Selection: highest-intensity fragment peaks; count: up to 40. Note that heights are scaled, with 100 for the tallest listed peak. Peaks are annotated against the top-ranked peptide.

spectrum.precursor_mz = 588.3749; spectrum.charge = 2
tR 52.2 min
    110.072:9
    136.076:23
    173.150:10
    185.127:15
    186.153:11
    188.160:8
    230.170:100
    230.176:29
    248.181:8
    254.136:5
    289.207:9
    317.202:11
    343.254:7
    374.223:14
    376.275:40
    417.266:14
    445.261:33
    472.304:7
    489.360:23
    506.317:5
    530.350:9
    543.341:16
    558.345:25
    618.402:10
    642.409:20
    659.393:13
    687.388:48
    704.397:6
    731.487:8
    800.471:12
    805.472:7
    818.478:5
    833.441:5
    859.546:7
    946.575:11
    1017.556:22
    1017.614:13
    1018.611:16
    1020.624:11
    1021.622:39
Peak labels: 376.275 y1 | 618.402 y3 | 731.487 y4 | 859.546 y6 | 317.202 b1 | 374.223 b2 | 445.261 b3 | 558.345 b4 | 800.471 b6 | 289.207 a1 | 417.266 a3 | 530.350 a4 | 230.170 cleaved tag
Rank 1: [TMT6plex]-SGAIIEK[TMT6plex] - 0.60; alternatively [TMT6plex]-SGAIEIK[TMT6plex] - 0.35
Neutral mass: 1174.735 Da

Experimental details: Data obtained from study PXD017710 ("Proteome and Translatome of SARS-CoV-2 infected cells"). This sample is of Homo sapiens origin. Conditions of this sample: run type: fraction series; material: cells; fraction: 4. The proteins had been digested by trypsin. Instrument and fragmentation method: Q Exactive HF, HCD.